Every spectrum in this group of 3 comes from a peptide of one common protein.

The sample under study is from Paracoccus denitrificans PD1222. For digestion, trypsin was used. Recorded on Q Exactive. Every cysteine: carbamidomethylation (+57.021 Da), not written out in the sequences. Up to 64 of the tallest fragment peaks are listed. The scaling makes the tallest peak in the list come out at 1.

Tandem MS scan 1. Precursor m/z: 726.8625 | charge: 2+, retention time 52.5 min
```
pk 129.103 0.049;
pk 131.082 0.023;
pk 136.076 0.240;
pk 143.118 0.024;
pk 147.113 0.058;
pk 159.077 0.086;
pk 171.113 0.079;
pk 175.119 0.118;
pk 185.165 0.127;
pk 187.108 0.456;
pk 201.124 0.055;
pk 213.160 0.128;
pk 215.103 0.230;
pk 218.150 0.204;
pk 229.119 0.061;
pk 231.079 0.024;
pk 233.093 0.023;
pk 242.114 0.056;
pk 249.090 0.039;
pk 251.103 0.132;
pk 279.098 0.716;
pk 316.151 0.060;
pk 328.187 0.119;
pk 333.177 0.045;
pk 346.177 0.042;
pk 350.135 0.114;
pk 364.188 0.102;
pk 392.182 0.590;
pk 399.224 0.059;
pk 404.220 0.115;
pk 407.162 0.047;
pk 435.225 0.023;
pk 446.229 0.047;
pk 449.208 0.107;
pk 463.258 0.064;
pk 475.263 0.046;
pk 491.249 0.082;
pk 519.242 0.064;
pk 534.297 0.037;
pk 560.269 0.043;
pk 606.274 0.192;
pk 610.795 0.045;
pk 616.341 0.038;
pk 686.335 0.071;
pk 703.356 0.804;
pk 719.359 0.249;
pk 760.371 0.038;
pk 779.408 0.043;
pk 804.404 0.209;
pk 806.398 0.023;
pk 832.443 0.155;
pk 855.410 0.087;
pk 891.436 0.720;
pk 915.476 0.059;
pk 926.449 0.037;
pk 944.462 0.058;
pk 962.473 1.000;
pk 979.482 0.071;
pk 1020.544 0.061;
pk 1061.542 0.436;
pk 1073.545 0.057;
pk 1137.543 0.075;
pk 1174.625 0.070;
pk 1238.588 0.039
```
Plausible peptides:
- YDIVASTPMATQR | 99%
What each peak is: 131.082 int AS-CO | 136.076 imm(Y) | 143.118 int VA-CO | 159.077 int AS | 171.113 int VA | 175.119 y1 | 185.165 int IV-CO | 201.124 int DI-CO | 213.160 int IV | 229.119 int DI | 251.103 a2 | 279.098 b2 | 328.187 int DIV | 364.188 a3 | 392.182 b3 | 399.224 int DIVA | 463.258 a4 | 475.263 y4 | 491.249 b4 | 686.335 y6-NH3 | 703.356 y6 | 804.404 y7 | 891.436 y8 | 944.462 y9-H2O | 962.473 y9 | 1061.542 y10 | 1174.625 y11
Further peaks fit a co-eluting peptide: DVTGTM(+15.99)ILSDADAK (2+, m/z 726.84): 147.113 y1 | 215.103 b2 | 218.150 y2 | 316.151 b3 | 333.177 y3 | 519.242 y5 | 606.274 y6 | 719.359 y7 | 832.443 y8 | 979.482 y9 | 1137.543 y11 | 1238.588 y12

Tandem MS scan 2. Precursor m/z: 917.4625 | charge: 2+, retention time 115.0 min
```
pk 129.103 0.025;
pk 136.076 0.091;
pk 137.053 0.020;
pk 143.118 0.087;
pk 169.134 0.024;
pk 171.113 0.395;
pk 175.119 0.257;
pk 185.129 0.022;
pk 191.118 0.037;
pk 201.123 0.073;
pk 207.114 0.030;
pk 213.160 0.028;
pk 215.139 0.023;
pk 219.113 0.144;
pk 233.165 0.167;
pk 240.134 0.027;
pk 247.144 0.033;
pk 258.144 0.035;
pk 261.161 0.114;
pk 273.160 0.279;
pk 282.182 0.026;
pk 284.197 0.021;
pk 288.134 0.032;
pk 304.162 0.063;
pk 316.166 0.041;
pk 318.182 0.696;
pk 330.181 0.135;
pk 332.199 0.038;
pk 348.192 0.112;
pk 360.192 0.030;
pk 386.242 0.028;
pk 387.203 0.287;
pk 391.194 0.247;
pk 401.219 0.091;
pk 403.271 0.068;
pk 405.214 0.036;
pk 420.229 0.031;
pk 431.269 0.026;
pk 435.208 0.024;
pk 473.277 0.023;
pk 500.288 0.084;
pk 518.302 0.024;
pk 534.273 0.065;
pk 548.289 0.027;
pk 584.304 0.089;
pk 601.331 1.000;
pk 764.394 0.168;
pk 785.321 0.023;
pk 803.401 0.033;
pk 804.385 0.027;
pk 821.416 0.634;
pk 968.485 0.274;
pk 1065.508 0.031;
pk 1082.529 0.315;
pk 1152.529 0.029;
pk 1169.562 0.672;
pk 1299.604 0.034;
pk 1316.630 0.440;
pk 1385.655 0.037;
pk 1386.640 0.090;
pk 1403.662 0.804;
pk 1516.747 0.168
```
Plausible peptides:
- VAFLSFSNFGYPISER | 99%
What each peak is: 136.076 imm(Y) | 143.118 a2 | 171.113 b2 | 175.119 y1 | 191.118 int AF-CO | 201.123 int LS | 219.113 int AF | 233.165 int FL-CO | 261.161 int FL | 304.162 y2 | 318.182 b3 | 330.181 int FLS-H2O | 332.199 int AFL | 348.192 int FLS | 391.194 y3 | 403.271 a4 | 431.269 b4 | 500.288 b5-H2O | 518.302 b5 | 584.304 y5-NH3 | 601.331 y5 | 764.394 y6 | 803.401 y7-H2O | 804.385 y7-NH3 | 821.416 y7 | 968.485 y8 | 1065.508 y9-NH3 | 1082.529 y9 | 1152.529 y10-NH3 | 1169.562 y10 | 1299.604 y11-NH3 | 1316.630 y11 | 1385.655 y12-H2O | 1386.640 y12-NH3 | 1403.662 y12 | 1516.747 y13

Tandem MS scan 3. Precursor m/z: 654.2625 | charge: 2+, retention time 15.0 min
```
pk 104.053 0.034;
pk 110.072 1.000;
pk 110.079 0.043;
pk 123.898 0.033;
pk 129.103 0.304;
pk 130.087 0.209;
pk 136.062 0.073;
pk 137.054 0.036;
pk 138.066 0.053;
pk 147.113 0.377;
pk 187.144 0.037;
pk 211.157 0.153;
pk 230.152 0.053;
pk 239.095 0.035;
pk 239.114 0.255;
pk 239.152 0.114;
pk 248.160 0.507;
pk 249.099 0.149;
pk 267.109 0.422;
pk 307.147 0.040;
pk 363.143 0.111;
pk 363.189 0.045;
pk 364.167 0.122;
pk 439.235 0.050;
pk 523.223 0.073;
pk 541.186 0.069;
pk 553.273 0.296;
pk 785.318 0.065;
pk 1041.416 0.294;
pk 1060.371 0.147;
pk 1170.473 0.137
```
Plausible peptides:
- HENCIMCDTK | 99%
What each peak is: 104.053 imm(M) | 110.072 imm(H) | 129.103 y1-H2O | 130.087 y1-NH3 | 147.113 y1 | 230.152 y2-H2O | 239.114 a2 | 248.160 y2 | 249.099 b2-H2O | 267.109 b2 | 363.143 b3-H2O | 363.189 y3 | 523.223 y4 | 541.186 b4 | 785.318 b6 | 1041.416 y8 | 1060.371 b8 | 1170.473 y9

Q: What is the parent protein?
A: Malate dehydrogenase (Oxaloacetate-decarboxylating) (NADP(+)), Phosphate acetyltransferase (Pden_0848, A1B0B6).

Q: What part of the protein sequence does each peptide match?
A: YDIVASTPMATQR (29-41), HENCIMCDTK (221-230), VAFLSFSNFGYPISER (633-648).

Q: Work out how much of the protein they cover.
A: Sequence coverage is 5% (39 of 760 residues).